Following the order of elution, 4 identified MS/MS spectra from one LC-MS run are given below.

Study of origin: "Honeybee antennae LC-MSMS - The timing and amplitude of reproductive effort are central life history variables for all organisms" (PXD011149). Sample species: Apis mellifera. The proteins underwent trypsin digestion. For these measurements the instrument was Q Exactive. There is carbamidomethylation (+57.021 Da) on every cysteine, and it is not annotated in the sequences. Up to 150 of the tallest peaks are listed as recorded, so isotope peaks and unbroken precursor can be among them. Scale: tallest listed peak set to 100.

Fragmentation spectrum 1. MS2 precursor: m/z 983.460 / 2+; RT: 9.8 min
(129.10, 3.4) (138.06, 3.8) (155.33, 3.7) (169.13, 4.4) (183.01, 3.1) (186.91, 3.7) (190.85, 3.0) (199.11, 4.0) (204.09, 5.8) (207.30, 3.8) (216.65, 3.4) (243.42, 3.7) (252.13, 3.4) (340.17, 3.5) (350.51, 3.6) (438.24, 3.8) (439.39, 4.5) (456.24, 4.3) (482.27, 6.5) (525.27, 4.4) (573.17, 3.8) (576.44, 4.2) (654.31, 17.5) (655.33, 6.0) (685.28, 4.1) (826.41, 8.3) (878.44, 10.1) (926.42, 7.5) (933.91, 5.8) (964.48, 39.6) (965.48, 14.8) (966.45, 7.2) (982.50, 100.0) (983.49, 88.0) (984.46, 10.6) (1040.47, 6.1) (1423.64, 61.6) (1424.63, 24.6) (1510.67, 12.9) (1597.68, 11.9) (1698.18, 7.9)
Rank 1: VPTASSPANTNSSSSSATGSR (prob. 90%)
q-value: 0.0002 | Source protein: Protein alan shepard (LOC409893, A0A7M7IF57)
What each peak is: [(169.13, "a2"), (199.11, "int PT"), (438.24, "b5-H2O"), (456.24, "b5"), (525.27, "b6-H2O"), (926.42, "y10"), (933.91, "y20 2+"), (1040.47, "y11"), (1423.64, "y15"), (1510.67, "y16"), (1597.68, "y17")]

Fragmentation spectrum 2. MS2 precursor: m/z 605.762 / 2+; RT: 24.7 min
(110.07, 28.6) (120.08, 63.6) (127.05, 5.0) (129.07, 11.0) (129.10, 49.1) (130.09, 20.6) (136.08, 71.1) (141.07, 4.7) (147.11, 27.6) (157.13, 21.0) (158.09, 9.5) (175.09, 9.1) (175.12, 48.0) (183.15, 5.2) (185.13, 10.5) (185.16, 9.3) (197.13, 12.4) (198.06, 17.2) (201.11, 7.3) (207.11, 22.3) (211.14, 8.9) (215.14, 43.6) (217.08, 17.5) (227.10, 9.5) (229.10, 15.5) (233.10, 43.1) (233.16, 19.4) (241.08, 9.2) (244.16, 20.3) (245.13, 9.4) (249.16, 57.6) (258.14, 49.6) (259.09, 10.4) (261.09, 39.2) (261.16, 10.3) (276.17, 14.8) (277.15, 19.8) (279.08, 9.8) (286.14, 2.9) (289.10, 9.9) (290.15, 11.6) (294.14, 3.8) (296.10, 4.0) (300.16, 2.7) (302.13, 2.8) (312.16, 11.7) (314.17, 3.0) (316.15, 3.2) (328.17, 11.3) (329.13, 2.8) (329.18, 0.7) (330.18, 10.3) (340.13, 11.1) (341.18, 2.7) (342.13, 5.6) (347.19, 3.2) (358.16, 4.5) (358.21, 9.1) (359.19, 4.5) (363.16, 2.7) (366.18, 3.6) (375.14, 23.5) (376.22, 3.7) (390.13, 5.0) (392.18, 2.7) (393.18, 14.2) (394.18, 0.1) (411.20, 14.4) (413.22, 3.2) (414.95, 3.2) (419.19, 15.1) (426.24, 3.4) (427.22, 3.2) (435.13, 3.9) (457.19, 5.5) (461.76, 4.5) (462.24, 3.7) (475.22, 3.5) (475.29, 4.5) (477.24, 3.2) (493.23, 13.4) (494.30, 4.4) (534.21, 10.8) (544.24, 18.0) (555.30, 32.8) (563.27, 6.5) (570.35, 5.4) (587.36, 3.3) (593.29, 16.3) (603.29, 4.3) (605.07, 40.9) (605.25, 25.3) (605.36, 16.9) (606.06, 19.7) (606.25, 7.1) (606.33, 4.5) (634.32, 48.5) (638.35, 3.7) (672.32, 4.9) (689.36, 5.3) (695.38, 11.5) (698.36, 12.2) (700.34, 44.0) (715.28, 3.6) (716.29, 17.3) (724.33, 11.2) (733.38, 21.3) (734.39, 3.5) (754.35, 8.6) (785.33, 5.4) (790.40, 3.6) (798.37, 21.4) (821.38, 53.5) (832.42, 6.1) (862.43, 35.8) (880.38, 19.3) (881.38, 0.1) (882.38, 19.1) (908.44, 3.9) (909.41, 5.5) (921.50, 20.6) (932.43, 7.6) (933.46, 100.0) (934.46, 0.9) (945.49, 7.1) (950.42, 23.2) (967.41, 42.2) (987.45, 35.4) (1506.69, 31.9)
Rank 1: MEEPMVTDMK (prob. 99%)
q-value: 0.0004 | Source protein: Enolase-phosphatase E1 (LOC411809, A0A7M7L4F2)
What each peak is: [(129.10, "y1-H2O"), (130.09, "y1-NH3"), (147.11, "y1"), (233.10, "a2"), (261.09, "b2"), (390.13, "b3"), (393.18, "y3"), (394.18, "y3 isotope"), (411.20, "y7 2+"), (593.29, "y5"), (724.33, "y6"), (821.38, "y7"), (932.43, "y8-H2O"), (950.42, "y8")]

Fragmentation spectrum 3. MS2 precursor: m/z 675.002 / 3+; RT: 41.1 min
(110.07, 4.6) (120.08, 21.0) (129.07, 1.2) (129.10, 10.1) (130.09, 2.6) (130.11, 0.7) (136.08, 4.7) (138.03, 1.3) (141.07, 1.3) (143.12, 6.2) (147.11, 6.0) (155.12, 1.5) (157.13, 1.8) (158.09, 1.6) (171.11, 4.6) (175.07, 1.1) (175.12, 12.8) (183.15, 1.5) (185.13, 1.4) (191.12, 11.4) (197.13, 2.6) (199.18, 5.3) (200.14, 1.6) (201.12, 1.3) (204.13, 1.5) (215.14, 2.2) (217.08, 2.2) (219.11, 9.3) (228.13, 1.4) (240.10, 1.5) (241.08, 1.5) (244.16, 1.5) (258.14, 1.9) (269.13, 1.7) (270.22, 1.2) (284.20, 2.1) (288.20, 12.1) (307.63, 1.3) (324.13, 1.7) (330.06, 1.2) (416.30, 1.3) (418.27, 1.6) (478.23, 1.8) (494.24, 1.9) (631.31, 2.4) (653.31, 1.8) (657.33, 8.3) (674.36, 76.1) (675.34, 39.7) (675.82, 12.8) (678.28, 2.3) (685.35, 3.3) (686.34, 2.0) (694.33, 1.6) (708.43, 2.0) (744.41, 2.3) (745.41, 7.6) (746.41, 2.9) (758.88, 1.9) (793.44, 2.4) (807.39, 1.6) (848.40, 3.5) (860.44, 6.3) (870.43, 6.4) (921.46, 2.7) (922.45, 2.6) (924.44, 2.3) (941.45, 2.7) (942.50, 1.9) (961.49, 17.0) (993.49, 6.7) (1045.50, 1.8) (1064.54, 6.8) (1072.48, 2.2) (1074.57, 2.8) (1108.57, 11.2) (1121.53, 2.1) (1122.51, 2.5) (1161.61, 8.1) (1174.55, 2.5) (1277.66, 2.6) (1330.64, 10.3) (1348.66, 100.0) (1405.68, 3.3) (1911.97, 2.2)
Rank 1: AFLGTQEDSITDEEAIKR (prob. 99%)
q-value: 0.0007 | Source protein: Serrate RNA effector molecule homolog (LOC413091, A0A7M7R9C2)
What each peak is: [(120.08, "imm. F"), (158.09, "y1-NH3"), (175.12, "y1"), (191.12, "a2"), (200.14, "y3-NH3 2+"), (219.11, "b2"), (416.30, "y3"), (694.33, "y12-H2O 2+"), (745.41, "y6"), (860.44, "y7"), (961.49, "y8"), (1045.50, "b10-NH3"), (1074.57, "y9"), (1161.61, "y10"), (1405.68, "y12")]

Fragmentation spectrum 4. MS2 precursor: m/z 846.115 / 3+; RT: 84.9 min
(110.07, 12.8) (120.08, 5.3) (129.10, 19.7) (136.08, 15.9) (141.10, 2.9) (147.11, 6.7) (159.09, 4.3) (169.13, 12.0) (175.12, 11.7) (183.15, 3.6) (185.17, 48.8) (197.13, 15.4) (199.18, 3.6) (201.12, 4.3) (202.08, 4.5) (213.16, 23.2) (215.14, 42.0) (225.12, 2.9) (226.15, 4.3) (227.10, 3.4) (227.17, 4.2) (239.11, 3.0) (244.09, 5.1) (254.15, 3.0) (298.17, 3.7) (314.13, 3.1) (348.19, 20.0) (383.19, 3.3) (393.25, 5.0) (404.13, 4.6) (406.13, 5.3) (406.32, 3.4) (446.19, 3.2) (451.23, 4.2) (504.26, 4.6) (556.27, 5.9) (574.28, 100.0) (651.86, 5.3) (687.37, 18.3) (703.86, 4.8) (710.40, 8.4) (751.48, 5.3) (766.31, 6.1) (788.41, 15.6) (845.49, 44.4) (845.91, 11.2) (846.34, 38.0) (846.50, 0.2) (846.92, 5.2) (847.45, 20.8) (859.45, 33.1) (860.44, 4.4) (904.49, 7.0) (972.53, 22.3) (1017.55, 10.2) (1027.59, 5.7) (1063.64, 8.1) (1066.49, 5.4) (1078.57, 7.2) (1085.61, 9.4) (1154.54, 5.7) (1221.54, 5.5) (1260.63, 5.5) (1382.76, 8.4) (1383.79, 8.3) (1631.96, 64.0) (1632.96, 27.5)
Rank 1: VLGTEETWHTPSILLATLPESGGK (prob. 90%)
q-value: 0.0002
What each peak is: [(110.07, "imm. H"), (129.10, "y1-H2O"), (147.11, "y1"), (159.09, "imm. W"), (185.17, "a2"), (197.13, "int TL-H2O"), (199.18, "int IL-CO"), (201.12, "int SI"), (202.08, "int SGG"), (213.16, "b2"), (215.14, "int TL"), (227.10, "int PE"), (227.17, "int IL"), (239.11, "int HT"), (298.17, "int PSI"), (314.13, "int PES"), (348.19, "y4"), (556.27, "y6-H2O"), (574.28, "y6"), (687.37, "y7"), (788.41, "y8"), (859.45, "y9"), (972.53, "y10"), (1085.61, "y11"), (1154.54, "b10")]